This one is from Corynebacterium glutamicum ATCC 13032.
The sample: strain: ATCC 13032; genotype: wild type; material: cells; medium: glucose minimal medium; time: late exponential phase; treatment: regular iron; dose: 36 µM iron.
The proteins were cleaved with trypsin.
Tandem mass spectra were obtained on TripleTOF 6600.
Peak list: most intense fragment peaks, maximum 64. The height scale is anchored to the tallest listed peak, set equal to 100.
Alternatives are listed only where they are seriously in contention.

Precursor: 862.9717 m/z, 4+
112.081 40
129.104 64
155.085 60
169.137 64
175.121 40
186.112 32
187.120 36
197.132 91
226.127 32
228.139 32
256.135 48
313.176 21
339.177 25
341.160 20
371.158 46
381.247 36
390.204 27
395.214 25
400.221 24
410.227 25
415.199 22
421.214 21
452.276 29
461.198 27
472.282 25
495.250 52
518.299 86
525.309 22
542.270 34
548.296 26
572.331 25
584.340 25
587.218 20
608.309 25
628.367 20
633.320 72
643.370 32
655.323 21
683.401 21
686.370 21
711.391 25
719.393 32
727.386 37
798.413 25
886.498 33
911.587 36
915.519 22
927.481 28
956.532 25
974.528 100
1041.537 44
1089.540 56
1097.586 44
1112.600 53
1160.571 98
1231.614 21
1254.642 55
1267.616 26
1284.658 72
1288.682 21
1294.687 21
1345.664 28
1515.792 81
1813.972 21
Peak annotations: y1 at 175.12, y4 at 518.30, y5 at 633.32, y8 at 974.53, y9 at 1089.54, y10 at 1160.57, y11 at 1288.68, y14 at 1515.79, b13 at 1284.66, b8-NH3 at 798.41, b13-NH3 at 1267.62, int(PGTD) at 371.16
Rank 1: ATANSITRVPGTDVAPVIAVGLGKADLLDDETLR (confidence 90%)
PTMs: none; Chemical formula: C149H254N42O51; Backbone bonds with an ion: 9 of 33; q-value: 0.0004; Organism: Corynebacterium glutamicum; Order taken from the database: A1-D13, V14-V20, G21-G23, L27-D29, E31-L33